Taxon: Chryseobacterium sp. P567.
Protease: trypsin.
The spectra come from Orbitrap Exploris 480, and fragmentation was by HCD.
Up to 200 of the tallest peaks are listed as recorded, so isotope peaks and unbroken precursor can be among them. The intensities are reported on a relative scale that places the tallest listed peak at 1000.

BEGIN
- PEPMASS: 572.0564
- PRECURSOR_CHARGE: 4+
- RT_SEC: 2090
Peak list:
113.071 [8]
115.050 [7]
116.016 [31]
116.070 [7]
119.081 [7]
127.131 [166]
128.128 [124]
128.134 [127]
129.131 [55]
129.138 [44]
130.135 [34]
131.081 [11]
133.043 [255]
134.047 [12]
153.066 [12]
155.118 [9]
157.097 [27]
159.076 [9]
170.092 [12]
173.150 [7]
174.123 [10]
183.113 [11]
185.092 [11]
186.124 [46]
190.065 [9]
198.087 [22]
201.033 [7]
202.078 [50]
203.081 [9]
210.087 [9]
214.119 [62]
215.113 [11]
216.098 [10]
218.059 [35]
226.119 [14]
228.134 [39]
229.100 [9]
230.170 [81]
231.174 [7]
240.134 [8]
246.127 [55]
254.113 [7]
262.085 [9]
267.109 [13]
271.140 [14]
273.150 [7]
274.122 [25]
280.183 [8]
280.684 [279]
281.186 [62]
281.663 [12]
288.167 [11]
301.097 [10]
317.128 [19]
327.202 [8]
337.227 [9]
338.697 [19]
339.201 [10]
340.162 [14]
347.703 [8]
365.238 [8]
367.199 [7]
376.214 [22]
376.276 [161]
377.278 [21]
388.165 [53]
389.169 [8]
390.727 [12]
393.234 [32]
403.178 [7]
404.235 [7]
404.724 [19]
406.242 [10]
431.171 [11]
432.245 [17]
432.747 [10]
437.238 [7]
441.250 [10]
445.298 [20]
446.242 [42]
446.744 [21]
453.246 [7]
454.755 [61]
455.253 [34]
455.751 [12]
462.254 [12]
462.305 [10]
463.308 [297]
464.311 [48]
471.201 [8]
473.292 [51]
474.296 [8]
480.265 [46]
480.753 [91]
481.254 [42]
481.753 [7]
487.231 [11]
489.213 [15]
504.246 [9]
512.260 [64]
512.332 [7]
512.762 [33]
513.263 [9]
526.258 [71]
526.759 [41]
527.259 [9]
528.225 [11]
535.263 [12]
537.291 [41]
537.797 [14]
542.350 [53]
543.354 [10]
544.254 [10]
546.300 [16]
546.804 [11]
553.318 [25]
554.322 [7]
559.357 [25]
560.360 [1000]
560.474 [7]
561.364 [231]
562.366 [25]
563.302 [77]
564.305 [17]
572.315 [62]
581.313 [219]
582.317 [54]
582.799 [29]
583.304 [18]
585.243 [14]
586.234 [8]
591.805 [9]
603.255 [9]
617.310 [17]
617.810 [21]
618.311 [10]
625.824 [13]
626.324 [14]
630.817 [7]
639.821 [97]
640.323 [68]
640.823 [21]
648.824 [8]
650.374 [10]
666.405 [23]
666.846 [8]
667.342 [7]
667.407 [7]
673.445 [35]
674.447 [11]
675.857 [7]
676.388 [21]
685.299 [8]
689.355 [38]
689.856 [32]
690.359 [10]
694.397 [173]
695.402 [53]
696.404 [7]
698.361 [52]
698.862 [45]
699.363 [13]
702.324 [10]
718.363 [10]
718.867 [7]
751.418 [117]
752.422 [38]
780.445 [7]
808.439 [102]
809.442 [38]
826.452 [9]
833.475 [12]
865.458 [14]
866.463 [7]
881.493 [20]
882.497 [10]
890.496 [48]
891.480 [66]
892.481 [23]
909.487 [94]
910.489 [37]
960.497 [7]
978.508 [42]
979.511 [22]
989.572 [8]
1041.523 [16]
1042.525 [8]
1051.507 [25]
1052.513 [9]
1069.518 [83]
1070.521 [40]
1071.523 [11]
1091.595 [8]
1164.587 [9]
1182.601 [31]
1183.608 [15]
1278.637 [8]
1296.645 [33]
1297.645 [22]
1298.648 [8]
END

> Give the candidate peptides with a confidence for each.
[TMT6plex]-YSTLGGTC[Carbamidomethyl]LNVGC[Carbamidomethyl]IPSK[TMT6plex]
ID confidence: secure, 99%

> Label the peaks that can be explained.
{"376.276": "y1", "463.308": "y2", "560.360": "y3", "280.684": "y3^2", "673.445": "y4", "337.227": "y4^2", "833.475": "y5", "890.496": "y6", "989.572": "y7", "393.234": "b1", "480.265": "b2", "581.313": "b3", "694.397": "b4", "751.418": "b5", "808.439": "b6", "909.487": "b7", "1069.518": "b8", "1182.601": "b9", "1296.645": "b10", "445.298": "y2-18", "542.350": "y3-18", "437.238": "y6-17^2", "462.254": "b2-18", "563.302": "b3-18", "676.388": "b4-18", "891.480": "b7-18", "1051.507": "b8-18", "1164.587": "b9-18", "1278.637": "b10-18", "365.238": "a1", "553.318": "a3", "666.405": "a4", "780.445": "a6", "881.493": "a7", "1041.523": "a8", "115.050": "GG internal", "131.081": "GT-28 internal", "157.097": "VG internal", "159.076": "GT internal", "185.092": "PS internal", "186.124": "NV-28 internal", "190.065": "GC[Carbamidomethyl]-28 internal", "198.087": "GGT-18 internal", "214.119": "NV internal", "216.098": "GGT internal", "218.059": "GC[Carbamidomethyl] internal", "228.134": "LN internal", "246.127": "C[Carbamidomethyl]L-28 internal", "262.085": "TC[Carbamidomethyl] internal", "271.140": "NVG internal", "274.122": "C[Carbamidomethyl]L internal", "317.128": "VGC[Carbamidomethyl] internal", "327.202": "LNV internal", "388.165": "C[Carbamidomethyl]LN internal", "431.171": "NVGC[Carbamidomethyl] internal", "487.231": "C[Carbamidomethyl]LNV internal", "489.213": "TC[Carbamidomethyl]LN internal", "133.043": "Imm-C(cam)", "230.170": "tag ion", "127.131": "reporter ion", "128.128": "reporter ion", "128.134": "reporter ion", "129.131": "reporter ion", "129.138": "reporter ion", "130.135": "reporter ion", "134.047": "Imm-C(cam) isotope", "231.174": "tag ion isotope", "281.186": "y3^2 isotope", "377.278": "y1 isotope", "389.169": "C[Carbamidomethyl]LN internal isotope", "464.311": "y2 isotope", "543.354": "y3-18 isotope", "554.322": "a3 isotope", "561.364": "y3 isotope", "562.366": "y3 2nd isotope", "564.305": "b3-18 isotope", "582.317": "b3 isotope", "667.407": "a4 isotope", "674.447": "y4 isotope", "695.402": "b4 isotope", "696.404": "b4 2nd isotope", "752.422": "b5 isotope", "809.442": "b6 isotope", "882.497": "a7 isotope", "892.481": "b7-18 isotope", "910.489": "b7 isotope", "1042.525": "a8 isotope", "1052.513": "b8-18 isotope", "1070.521": "b8 isotope", "1071.523": "b8 2nd isotope", "1183.608": "b9 isotope", "1297.645": "b10 isotope", "1298.648": "b10 2nd isotope"}

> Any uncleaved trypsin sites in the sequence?
None.